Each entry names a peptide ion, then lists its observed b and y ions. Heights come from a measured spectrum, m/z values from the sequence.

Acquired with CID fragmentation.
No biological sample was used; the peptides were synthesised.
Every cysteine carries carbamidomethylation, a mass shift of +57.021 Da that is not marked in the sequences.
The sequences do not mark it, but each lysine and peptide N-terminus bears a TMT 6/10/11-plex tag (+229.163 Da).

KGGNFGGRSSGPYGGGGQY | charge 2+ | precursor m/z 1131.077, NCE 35
538.226	3.0 "y6"
587.428	27.0 "b1"
644.450	6.0 "b2"
660.383	1.0 "b9++"
701.289	5.0 "y7"
703.899	3.0 "b10++"
723.823	9.0 "y15++"
732.410	4.0 "b11++"
780.845	3.0 "y16++"
798.342	10.0 "y8"
815.514	21.0 "b4"
855.363	12.0 "y9"
862.468	21.0 "b13++"
890.978	19.0 "b14++"
919.489	16.0 "b15++"
942.395	4.0 "y10"
948.000	23.0 "b16++"
962.582	21.0 "b5"
976.511	35.0 "b17++"
1019.604	13.0 "b6"
1029.427	7.0 "y11"
1040.540	100.0 "b18++"
1076.625	8.0 "b7"
1185.528	4.0 "y12"
1232.726	14.0 "b8"
1242.550	8.0 "y13"
1299.571	17.0 "y14"
1319.758	5.0 "b9"
1406.791	7.0 "b10"
1446.640	22.0 "y15"
1463.812	9.0 "b11"
1560.865	6.0 "b12"
1617.704	7.0 "y17"
1674.725	41.0 "y18"
1723.928	3.0 "b13"

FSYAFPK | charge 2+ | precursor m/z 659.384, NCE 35
346.221	1.0 "y4++"
376.276	30.0 "y1"
377.239	23.0 "b1"
464.271	16.0 "b2"
473.328	80.0 "y2"
620.397	47.0 "y3"
627.334	100.0 "b3"
691.434	17.0 "y4"
698.371	37.0 "b4"
845.440	55.0 "b5"
854.497	14.0 "y5"
941.529	30.0 "y6"
942.492	18.0 "b6"

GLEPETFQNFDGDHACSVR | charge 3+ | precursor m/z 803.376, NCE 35
261.129	3.5 "y4++"
274.187	1.8 "y2"
287.192	5.3 "b1"
361.219	15.8 "y3"
365.177	26.3 "y6++"
400.276	17.5 "b2"
422.690	7.0 "y7++"
451.201	52.6 "y8++"
508.714	12.3 "y9++"
521.250	42.1 "y4"
529.318	98.2 "b3"
582.249	21.1 "y10++"
592.287	75.5 "y5"
626.371	7.0 "b4"
639.270	26.3 "y11++"
703.299	7.0 "y12++"
729.346	66.7 "y6"
755.414	82.5 "b5"
776.833	47.4 "y13++"
827.357	15.8 "y14++"
844.373	17.5 "y7"
856.461	68.4 "b6"
891.879	3.5 "y15++"
901.394	63.2 "y8"
908.921	49.1 "b14++"
940.405	33.3 "y16++"
944.439	38.6 "b15++"
1003.530	45.6 "b7"
1004.926	24.6 "y17++"
1016.421	100.0 "y9"
1024.454	33.3 "b16++"
1061.468	5.3 "y18++"
1067.970	10.5 "b17++"
1117.505	40.4 "b18++"
1131.588	31.6 "b8"
1163.490	38.6 "y10"
1245.631	17.5 "b9"
1277.533	35.1 "y11"
1392.700	5.3 "b10"
1405.591	5.3 "y12"
1507.727	28.1 "b11"
1679.775	8.8 "b13"